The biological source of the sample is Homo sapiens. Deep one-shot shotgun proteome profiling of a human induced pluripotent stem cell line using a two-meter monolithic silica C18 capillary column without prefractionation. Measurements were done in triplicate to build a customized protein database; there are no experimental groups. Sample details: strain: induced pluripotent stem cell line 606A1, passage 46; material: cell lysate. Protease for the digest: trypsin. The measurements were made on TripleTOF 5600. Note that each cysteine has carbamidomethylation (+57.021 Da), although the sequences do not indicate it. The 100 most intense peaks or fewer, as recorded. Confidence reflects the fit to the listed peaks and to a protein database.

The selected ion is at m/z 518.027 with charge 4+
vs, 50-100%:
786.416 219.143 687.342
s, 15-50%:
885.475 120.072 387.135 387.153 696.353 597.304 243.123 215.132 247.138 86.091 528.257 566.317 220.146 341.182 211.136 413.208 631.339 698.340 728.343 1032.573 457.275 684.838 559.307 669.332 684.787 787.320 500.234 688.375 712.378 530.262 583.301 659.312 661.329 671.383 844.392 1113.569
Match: ELVPSSDPIVFVVGAFAHGK (confidence 0.90)
Mods: none | Molecular formula: C97H149N23O27 | Matched intensity: 28% | Species: Homo sapiens | Stretches of unproven order: E1-D7, P8-I9, G14-A15, F16-K20
Fragment assignments:
ion	m/z
y_5	559.307
y_7	687.342
y_8	786.416
y_9	885.475
y_10	1032.573
y_11^2	566.317
y_13^2	671.383
b_7	728.343